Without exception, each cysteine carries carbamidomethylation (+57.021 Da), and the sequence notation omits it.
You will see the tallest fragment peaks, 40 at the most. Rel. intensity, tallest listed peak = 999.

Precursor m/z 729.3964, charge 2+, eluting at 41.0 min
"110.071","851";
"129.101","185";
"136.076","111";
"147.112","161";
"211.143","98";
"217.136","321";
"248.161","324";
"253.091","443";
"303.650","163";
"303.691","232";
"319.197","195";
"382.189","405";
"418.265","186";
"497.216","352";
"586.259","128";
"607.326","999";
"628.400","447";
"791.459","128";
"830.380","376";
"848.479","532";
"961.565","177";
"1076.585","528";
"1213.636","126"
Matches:
1. MLHDLGYPIVATK | high, 99%
Modified residues: none
Monoisotopic mass: 1456.7748 Da
Bonds covered: 10 of 12
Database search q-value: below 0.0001
Neutral mass: 1456.778 Da
Order not fixed by the main ion series: M1-L2, P8-I9
Identified fragments:
"110.071","851" <Imm-H>;
"129.101","185" <y1-H2O>;
"136.076","111" <Imm-Y>;
"147.112","161" <y1>;
"211.143","98" <int. PI>;
"217.136","321" <a2>;
"248.161","324" <y2>;
"253.091","443" <int. HD>;
"303.650","163" <?>;
"303.691","232" <?>;
"319.197","195" <y3>;
"382.189","405" <b3>;
"418.265","186" <y4>;
"497.216","352" <b4>;
"586.259","128" <?>;
"607.326","999" <y11(2+)>;
"628.400","447" <y6>;
"791.459","128" <y7>;
"830.380","376" <b7>;
"848.479","532" <y8>;
"961.565","177" <y9>;
"1076.585","528" <y10>;
"1213.636","126" <y11>

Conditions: The analysed material came from Burkholderia sp. H5.7(2011). Digestion of the proteins employed trypsin. For these measurements the instrument was Q Exactive.